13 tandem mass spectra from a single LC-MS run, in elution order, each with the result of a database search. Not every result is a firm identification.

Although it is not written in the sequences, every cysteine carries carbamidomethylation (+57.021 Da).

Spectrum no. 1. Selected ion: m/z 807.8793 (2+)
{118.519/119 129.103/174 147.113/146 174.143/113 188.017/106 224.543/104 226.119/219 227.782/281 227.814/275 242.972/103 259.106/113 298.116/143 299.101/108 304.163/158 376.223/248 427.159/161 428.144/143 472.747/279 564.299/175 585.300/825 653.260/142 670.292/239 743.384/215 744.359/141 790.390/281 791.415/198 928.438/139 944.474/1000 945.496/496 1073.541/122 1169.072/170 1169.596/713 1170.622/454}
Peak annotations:
mz,ion
147.113,y1 +K
376.223,y4 +TGA
790.390,y8
944.474,y10 +PG
472.747,y10^2
1169.596,y13 +PGA
585.300,y13^2
259.106,b3 +GNS
670.292,b8
129.103,y1-H2O
298.116,b4-H2O
299.101,b4-NH3
427.159,b5-H2O
428.144,b5-NH3
653.260,b8-NH3
226.119,int. PGA
Best match: GNSGEPGAPGNKGDTGAK at M+1 [strong]
Mods: none
Calculated mass: 1612.7441 Da
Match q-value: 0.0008
Residues whose order the peaks leave open: G1-S3, G4-E5, P6-A8, P9-G10, N11-D14, T15-A17

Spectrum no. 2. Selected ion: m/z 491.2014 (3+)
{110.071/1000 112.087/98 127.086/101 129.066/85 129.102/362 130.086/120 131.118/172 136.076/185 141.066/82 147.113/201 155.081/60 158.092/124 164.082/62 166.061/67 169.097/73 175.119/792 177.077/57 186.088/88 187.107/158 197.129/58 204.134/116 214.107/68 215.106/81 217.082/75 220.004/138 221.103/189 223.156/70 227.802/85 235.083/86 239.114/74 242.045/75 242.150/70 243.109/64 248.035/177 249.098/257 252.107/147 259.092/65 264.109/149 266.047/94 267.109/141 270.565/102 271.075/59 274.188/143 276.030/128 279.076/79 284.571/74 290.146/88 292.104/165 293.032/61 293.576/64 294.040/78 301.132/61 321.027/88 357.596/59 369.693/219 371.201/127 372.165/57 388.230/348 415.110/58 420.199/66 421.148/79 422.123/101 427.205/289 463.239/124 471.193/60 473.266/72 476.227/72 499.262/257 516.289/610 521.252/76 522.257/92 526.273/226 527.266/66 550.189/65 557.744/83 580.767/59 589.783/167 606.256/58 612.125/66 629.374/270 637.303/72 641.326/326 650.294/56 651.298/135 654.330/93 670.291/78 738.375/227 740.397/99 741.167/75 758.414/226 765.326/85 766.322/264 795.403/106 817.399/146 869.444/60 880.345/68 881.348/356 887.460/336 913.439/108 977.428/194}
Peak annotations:
mz,ion
175.119,y1 +R
274.188,y2 +V
388.230,y3 +N
516.289,y4 +Q
629.374,y5 +I
758.414,y6 +E
887.460,y7 +E
357.596,b5^2
158.092,y1-NH3
371.201,y3-NH3
499.262,y4-NH3
740.397,y6-H2O
869.444,y7-H2O
110.071,imm. H
112.087,imm. R-NH3
Best match: EHQHEEIQNVR with an iron(III) ion in place of three protons (+52.911 Da) (unlocalised) [strong]

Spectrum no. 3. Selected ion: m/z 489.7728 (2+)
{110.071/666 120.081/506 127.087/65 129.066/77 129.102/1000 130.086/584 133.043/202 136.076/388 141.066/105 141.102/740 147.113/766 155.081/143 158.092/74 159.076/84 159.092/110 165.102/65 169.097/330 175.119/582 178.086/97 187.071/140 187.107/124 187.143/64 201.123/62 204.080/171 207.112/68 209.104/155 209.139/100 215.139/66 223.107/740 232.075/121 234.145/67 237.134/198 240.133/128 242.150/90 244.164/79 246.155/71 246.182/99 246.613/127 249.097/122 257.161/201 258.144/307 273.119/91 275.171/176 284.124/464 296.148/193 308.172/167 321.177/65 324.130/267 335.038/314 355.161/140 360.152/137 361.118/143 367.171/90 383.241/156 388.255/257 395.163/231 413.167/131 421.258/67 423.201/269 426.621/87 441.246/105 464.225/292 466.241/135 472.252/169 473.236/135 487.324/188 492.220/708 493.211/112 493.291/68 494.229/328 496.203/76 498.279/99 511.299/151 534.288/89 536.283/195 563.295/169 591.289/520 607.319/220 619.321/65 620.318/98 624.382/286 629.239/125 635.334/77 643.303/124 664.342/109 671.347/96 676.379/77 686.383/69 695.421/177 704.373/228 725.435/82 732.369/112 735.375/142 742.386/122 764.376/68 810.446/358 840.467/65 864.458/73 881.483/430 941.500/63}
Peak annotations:
mz,ion
147.113,y1 +K
275.171,y2 +Q
388.255,y3 +L
487.324,y4 +V
244.164,y4^2
624.382,y5 +H
695.421,y6 +A
810.446,y7 +D
881.483,y8 +A
441.246,y8^2
169.097,b2 +PA
284.124,b3 +D
355.161,b4 +A
492.220,b5 +H
246.613,b5^2
591.289,b6 +V
296.148,b6^2
704.373,b7 +L
129.102,y1-H2O
130.086,y1-NH3
257.161,y2-H2O
258.144,y2-NH3
864.458,y8-NH3
141.102,a2
464.225,a5
563.295,a6
676.379,a7
308.172,int. AHV
324.130,int. DAH
421.258,int. AHVL
423.201,int. DAHV
110.071,imm. H
Best match: PADAHVLQK [very strong]
Mods: none
Calculated mass: 977.5294 Da
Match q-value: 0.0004
Residues whose order the peaks leave open: none

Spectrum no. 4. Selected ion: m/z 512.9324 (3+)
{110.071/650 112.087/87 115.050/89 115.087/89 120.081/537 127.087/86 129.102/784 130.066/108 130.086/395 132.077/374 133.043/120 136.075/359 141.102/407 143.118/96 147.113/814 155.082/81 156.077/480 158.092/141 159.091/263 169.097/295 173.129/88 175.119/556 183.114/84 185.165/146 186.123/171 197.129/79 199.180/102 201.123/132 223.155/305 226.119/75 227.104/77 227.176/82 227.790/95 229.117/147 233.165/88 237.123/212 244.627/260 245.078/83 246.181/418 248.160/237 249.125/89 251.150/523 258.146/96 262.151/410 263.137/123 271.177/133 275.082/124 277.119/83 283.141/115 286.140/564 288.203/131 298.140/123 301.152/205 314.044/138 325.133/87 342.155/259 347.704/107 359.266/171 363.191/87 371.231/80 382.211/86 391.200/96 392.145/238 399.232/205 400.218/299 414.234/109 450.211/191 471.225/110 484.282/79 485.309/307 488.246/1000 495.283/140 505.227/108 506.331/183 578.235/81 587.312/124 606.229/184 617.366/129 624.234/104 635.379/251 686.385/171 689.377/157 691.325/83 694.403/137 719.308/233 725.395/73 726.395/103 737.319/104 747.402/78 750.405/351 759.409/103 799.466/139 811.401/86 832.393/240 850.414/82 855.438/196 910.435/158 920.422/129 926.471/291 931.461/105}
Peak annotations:
mz,ion
175.119,y1 +R
262.151,y2 +S
488.246,y4 +PE
244.627,y4^2
587.312,y5 +V
686.385,y6 +V
799.466,y7 +L
624.234,b5
737.319,b6 +I
850.414,b7 +L
158.092,y1-NH3
471.225,y4-NH3
606.229,b5-H2O
719.308,b6-H2O
832.393,b7-H2O
931.461,b8-H2O
110.071,imm. H
112.087,imm. R-NH3
Best match: ENENHILVVPESR at M+1 [very strong]
Mods: none
Calculated mass: 1534.7740 Da
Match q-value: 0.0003
Residues whose order the peaks leave open: E1-H5, P10-E11

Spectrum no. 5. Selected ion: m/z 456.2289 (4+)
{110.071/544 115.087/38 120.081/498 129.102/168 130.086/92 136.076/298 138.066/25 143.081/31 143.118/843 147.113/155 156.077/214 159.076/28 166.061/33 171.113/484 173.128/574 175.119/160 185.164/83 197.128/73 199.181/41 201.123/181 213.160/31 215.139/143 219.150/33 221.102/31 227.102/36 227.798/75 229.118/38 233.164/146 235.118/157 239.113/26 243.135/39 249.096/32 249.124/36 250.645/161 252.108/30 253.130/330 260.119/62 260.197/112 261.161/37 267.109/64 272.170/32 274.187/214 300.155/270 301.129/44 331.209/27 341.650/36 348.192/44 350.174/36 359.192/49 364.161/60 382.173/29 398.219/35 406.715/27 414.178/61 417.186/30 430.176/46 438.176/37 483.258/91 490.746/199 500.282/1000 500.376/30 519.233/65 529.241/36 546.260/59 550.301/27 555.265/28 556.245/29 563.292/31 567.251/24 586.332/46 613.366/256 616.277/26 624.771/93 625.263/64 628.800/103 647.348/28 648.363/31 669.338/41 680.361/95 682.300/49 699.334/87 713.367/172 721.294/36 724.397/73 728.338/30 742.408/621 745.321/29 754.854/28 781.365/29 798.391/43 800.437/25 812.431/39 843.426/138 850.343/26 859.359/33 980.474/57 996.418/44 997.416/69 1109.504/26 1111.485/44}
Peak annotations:
mz,ion
156.077,y1 +H
253.130,y2 +P
382.173,y3 +E
519.233,y4 +H
260.119,y4^2
682.300,y5 +Y
341.650,y5^2
781.365,y6 +V
1111.485,y9 +NSE
556.245,y9^2
624.771,y10^2 +H
754.854,y12^2 +FL
201.123,b2 +IS
138.066,y1-H2O
235.118,y2-H2O
364.161,y3-H2O
173.128,a2
348.192,int. SLF
398.219,int. FLH
529.241,int. EVYH
110.071,imm. H
120.081,imm. F
136.076,imm. Y
Best match: ISLFLHNSEVYHEPH [very strong]
Mods: none
Calculated mass: 1820.8846 Da
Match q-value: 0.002
Residues whose order the peaks leave open: I1-S2, F4-L5, N7-E9

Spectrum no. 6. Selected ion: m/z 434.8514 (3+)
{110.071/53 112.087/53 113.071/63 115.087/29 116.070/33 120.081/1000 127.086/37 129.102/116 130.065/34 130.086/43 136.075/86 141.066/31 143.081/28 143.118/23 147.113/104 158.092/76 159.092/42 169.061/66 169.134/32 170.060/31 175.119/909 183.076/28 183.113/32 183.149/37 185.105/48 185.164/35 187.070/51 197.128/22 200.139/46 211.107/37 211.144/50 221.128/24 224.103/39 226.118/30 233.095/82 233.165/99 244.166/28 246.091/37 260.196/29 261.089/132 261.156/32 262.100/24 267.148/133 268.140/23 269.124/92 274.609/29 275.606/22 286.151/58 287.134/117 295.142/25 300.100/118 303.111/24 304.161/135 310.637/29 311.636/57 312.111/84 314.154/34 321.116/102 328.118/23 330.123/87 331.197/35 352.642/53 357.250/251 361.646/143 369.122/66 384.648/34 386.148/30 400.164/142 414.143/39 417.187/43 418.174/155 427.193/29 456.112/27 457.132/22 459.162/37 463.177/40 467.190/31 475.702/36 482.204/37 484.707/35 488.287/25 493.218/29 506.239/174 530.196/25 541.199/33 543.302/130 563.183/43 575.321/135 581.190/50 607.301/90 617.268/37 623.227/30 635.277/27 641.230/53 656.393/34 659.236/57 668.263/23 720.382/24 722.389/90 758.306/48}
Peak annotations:
mz,ion
175.119,y1 +R
328.118,y2 +E[Cation:Al]
459.162,y3 +M
530.196,y4 +A
659.236,y5 +E
330.123,y5^2
758.306,y6 +V
493.218,y8^2 +NI
187.070,b2 +EG
158.092,y1-NH3
641.230,y5-H2O
321.116,y5-H2O^2
427.193,y7-H2O^2
484.707,y8-NH3^2
169.061,b2-H2O
300.100,b3-H2O
414.143,b4-H2O
303.111,int. GMN
112.087,imm. R-NH3
Best match: EGMNIVEAMER and an aluminium ion in place of three protons (+23.958 Da), position not fixed by the fragments [strong]

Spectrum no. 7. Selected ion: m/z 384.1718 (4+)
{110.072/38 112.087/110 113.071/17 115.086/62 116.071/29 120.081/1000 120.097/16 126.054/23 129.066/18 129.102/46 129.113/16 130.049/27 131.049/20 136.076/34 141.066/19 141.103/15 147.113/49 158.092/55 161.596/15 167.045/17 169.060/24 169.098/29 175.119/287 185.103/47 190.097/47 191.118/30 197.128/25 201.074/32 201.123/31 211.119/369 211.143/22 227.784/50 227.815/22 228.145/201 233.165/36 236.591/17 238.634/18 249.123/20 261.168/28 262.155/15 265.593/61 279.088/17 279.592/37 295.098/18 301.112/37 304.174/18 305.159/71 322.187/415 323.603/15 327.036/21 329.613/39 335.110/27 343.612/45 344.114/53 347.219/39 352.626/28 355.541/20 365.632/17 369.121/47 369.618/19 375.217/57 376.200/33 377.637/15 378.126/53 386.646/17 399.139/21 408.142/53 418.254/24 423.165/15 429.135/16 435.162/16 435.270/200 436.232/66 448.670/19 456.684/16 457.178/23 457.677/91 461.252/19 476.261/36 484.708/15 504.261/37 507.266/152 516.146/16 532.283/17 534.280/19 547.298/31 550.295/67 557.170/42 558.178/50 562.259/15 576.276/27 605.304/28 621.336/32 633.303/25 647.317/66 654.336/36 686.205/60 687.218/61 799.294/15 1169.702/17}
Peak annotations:
mz,ion
175.119,y1 +R
322.187,y2 +F
161.596,y2^2
435.270,y3 +L
550.295,y4 +D
621.336,y5 +A
228.145,b2 +AR
375.217,b3 +F
557.170,b4 +E[Cation:Fe]
279.088,b4^2
686.205,b5 +E
343.612,b5^2
799.294,b6 +L
457.178,b7^2 +N
158.092,y1-NH3
305.159,y2-NH3
532.283,y4-H2O
211.119,b2-NH3
347.219,a3
301.112,int. NAD
112.087,imm. R-NH3
120.081,imm. F
129.113,imm. R
Best match: ARFEELNADLFR, carrying an iron(III) ion in place of three protons (+52.911 Da) at an undetermined site [strong]

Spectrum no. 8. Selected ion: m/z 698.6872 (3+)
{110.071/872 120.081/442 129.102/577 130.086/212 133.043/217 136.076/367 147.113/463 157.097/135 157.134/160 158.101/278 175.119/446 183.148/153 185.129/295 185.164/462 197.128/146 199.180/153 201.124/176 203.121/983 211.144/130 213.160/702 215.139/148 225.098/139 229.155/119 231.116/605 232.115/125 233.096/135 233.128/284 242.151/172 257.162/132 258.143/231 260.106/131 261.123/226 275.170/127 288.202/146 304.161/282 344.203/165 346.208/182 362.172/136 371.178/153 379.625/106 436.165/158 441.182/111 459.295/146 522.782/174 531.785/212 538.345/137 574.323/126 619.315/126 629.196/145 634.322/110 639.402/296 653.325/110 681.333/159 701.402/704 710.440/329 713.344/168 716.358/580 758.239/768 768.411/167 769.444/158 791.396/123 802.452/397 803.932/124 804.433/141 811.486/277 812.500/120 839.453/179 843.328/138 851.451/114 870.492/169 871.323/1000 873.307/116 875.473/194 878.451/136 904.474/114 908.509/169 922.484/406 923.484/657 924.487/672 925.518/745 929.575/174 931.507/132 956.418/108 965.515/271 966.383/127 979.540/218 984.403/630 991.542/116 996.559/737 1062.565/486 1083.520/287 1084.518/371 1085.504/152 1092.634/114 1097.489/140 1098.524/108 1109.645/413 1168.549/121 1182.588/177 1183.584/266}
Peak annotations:
mz,ion
175.119,y1 +R
288.202,y2 +I
538.345,y4 +HI
639.402,y5 +T
710.440,y6 +A
811.486,y7 +T
925.518,y8 +N
996.559,y9 +A
1109.645,y10 +L
225.098,b2 +HS
629.196,b5 +DCE
758.239,b6 +E
379.625,b6^2
871.323,b7 +L
436.165,b7^2
984.403,b8 +L
1097.489,b9 +L
1168.549,b10 +A
908.509,y8-NH3
979.540,y9-NH3
966.383,b8-H2O
843.328,a7
956.418,a8
110.071,imm. H
133.043,imm. C(cam)
Best match: HSDCEELLLANTATHIIR at M+1 [very strong]
Mods: only the fixed ones
Calculated mass: 2092.0371 Da
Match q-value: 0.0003
Residues whose order the peaks leave open: H1-S2, D3-E5, H15-I16

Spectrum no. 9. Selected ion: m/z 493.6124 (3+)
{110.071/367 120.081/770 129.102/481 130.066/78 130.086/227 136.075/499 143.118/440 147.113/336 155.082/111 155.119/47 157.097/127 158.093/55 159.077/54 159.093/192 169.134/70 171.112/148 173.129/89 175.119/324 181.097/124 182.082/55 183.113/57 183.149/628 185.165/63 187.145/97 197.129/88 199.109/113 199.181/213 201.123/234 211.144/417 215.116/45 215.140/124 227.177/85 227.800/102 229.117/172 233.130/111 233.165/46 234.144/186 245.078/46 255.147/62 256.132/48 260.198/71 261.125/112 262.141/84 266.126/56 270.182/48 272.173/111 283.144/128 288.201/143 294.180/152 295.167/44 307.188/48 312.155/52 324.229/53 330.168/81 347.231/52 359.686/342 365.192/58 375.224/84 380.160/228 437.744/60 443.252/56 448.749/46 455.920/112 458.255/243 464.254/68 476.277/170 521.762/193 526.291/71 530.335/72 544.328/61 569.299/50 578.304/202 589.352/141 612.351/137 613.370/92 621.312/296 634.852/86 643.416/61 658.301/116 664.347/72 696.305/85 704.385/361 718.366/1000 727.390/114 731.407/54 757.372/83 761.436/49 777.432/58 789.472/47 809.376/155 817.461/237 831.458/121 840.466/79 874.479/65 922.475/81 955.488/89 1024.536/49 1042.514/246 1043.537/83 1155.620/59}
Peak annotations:
mz,ion
147.113,y1 +K
234.144,y2 +S
347.231,y3 +I
612.351,y5 +HQ
840.466,y7 +LN[Deamidated]
955.488,y8 +D
1042.514,y9 +S
521.762,y9^2
1155.620,y10 +L
578.304,y10^2
634.852,y11^2 +L
455.920,y12^3 +P
211.144,b2 +IP
324.229,b3 +L
129.102,y1-H2O
130.086,y1-NH3
458.255,y4-NH3
569.299,y10-H2O^2
183.149,a2
526.291,int. PLLSD
110.071,imm. H
Best match: IPLLSDLN[Deamidated]HQISK [strong] / IPLLSDLNHQ[Deamidated]ISK [very weak]
Mods: deamidation on N8
Calculated mass: 1477.8140 Da
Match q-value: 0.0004
Residues whose order the peaks leave open: L7-N8, H9-Q10

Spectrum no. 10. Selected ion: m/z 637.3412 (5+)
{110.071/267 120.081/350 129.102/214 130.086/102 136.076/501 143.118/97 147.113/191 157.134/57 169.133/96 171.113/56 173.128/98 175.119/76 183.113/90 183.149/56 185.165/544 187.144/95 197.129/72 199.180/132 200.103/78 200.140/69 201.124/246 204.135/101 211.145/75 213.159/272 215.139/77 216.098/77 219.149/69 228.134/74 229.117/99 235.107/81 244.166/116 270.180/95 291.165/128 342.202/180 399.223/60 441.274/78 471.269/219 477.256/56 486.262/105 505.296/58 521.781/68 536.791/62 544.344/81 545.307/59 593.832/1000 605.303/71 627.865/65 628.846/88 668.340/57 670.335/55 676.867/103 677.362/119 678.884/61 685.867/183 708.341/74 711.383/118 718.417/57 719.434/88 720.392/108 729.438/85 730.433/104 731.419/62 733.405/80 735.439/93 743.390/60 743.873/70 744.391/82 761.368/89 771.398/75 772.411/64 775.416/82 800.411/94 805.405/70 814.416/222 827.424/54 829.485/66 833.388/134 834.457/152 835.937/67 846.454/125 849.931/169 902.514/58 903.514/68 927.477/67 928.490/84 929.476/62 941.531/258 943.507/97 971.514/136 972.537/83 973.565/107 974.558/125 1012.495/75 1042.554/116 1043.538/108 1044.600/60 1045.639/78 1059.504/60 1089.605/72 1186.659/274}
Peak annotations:
mz,ion
147.113,y1 +K
204.135,y2 +G
291.165,y3 +S
505.296,y5 +TL
733.405,y7 +EV
834.457,y8 +T
971.514,y9 +H
486.262,y9^2
1042.554,y10 +A
521.781,y10^2
628.846,y12^2 +TL
685.867,y13^2 +N
213.159,b2 +VL
270.180,b3 +G
676.867,b13^2
720.392,b14^2 +S
814.416,b16^2 +MG
849.931,b17^2 +A
129.102,y1-H2O
130.086,y1-NH3
477.256,y9-H2O^2
677.362,y13-NH3^2
1012.495,y21-NH3^2
711.383,b14-H2O^2
805.405,b16-H2O^2
185.165,a2
110.071,imm. H
Best match: VLGLLHEELHGPGSMGALNTLAHTEVTLSGK at M+1 [very strong]
Mods: none
Calculated mass: 3180.6601 Da
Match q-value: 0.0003
Residues whose order the peaks leave open: V1-L2, L4-G13, M15-G16, T20-L21, E25-V26, T27-L28

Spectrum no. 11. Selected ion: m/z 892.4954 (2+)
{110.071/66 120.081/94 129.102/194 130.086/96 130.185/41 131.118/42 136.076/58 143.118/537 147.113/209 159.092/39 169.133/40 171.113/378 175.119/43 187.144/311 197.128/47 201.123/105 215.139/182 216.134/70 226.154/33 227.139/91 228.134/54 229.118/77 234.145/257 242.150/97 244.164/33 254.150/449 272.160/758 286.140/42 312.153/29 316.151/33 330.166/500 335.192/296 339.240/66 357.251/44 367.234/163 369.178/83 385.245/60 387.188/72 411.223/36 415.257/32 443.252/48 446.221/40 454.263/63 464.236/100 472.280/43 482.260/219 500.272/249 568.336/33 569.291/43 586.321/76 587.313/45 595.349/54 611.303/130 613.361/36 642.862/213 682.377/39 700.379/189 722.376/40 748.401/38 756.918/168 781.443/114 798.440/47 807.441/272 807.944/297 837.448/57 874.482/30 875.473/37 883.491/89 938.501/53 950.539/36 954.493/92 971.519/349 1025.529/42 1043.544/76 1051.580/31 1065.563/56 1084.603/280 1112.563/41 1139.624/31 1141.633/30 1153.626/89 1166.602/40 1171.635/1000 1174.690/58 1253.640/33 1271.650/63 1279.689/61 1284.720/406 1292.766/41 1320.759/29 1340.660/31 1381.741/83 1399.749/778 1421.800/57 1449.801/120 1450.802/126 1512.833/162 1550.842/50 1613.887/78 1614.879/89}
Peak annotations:
mz,ion
147.113,y1 +K
234.145,y2 +S
335.192,y3 +T
1084.603,y10
1284.720,y12 +SI
642.862,y12^2
1399.749,y13 +D
1512.833,y14 +L
756.918,y14^2
272.160,b3 +SAL
385.245,b4 +L
500.272,b5 +D
587.313,b6 +S
700.379,b7 +I
1166.602,b11
1449.801,b14 +VAL
1550.842,b15 +T
129.102,y1-H2O
130.086,y1-NH3
216.134,y2-H2O
1381.741,y13-H2O
748.401,y14-NH3^2
254.150,b3-H2O
367.234,b4-H2O
482.260,b5-H2O
569.291,b6-H2O
682.377,b7-H2O
244.164,a3
357.251,a4
472.280,a5
1421.800,a14
883.491,prec-H2O^2
143.118,int. VA-CO
171.113,int. VA
187.144,int. LT-CO
197.128,int. LT-H2O
201.123,int. SI
215.139,int. LT
228.134,int. QV
229.118,int. LD
242.150,int. IQ
316.151,int. LDS
1450.802,b14 isotope
Best match: SALLDSIQN[Ammonia-loss]LQVALTSK [very weak] / SALLDSIQNLQ[Ammonia-loss]VALTSK [very weak] / SALLDSIQ[Ammonia-loss]NLQVALTSK [very weak]

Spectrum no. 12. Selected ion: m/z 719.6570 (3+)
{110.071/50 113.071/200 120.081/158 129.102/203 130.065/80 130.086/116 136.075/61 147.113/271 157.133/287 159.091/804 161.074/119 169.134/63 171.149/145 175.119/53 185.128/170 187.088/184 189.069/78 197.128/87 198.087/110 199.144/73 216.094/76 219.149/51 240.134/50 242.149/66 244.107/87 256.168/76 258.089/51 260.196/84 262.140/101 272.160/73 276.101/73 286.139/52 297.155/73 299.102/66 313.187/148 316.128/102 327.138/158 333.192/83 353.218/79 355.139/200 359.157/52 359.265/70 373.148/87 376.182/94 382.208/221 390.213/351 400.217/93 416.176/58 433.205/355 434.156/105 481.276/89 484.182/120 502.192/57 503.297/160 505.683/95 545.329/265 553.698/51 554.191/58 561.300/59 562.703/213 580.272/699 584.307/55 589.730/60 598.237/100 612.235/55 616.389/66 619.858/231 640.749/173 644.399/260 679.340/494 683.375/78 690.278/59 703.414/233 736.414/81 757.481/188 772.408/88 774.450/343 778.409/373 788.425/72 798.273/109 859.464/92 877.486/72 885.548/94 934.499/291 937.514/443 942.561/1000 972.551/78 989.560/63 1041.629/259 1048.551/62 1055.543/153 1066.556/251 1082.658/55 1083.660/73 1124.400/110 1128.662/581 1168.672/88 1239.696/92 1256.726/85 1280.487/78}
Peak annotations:
mz,ion
147.113,y1 +K
262.140,y2 +D
376.182,y3 +N
433.205,y4 +G
580.272,y5 +F
679.340,y6 +V
778.409,y7 +V
934.499,y9 +GV
189.069,b2 +GM
276.101,b3 +S
798.273,b7
1280.487,b12
129.102,y1-H2O
130.086,y1-NH3
359.157,y3-NH3
416.176,y4-NH3
859.464,y8-H2O
258.089,b3-H2O
161.074,a2
256.168,int. VGV
120.081,imm. F
Best match: GMSLNLEPDNVGVVVFGNDK with an iron(III) ion in place of three protons (+52.911 Da); the site is not settled [strong]

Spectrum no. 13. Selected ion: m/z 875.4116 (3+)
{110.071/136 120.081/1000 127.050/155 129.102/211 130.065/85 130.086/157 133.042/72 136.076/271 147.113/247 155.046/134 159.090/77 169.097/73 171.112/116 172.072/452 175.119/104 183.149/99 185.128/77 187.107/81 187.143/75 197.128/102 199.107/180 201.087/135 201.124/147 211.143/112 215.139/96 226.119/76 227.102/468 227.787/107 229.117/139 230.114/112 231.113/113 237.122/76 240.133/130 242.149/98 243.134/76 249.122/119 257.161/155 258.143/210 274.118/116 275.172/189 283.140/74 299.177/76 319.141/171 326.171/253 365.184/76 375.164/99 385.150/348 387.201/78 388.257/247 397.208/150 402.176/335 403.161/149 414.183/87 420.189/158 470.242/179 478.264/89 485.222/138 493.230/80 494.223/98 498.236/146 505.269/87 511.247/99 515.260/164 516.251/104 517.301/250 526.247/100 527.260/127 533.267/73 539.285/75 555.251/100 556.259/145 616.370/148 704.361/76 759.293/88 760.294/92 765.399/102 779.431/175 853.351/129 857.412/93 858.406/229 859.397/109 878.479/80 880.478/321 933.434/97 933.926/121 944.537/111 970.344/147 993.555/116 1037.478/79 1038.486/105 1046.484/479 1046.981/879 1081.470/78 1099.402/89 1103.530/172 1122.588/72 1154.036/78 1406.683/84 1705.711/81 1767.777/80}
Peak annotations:
mz,ion
147.113,y1 +K
275.172,y2 +Q
388.257,y3 +L
517.301,y4 +E
616.370,y5 +V
779.431,y6 +Y
880.478,y7 +T
993.555,y8 +I
1406.683,y11 +FD[Cation:Na]E
933.434,y15^2
1046.484,y17^2 +PE
172.072,b2 +GN
319.141,b3 +F
420.189,b4 +T
533.267,b5 +L
129.102,y1-H2O
130.086,y1-NH3
257.161,y2-H2O
258.143,y2-NH3
1037.478,y17-H2O^2
155.046,b2-NH3
402.176,b4-H2O
403.161,b4-NH3
515.260,b5-H2O
516.251,b5-NH3
326.171,int. PEV
397.208,int. PEVA
493.230,int. TYVE
505.269,int. YVEL
120.081,imm. F
133.042,imm. C(cam)
136.076,imm. Y
1046.981,y17^2 isotope
Best match: GNFTLPEVAECFDEITYVELQK + a sodium ion in place of a proton (+21.982 Da) (site open) [strong]

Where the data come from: Species: Mus musculus. Digested with trypsin. Instrument = Orbitrap Exploris 480; fragmentation = HCD.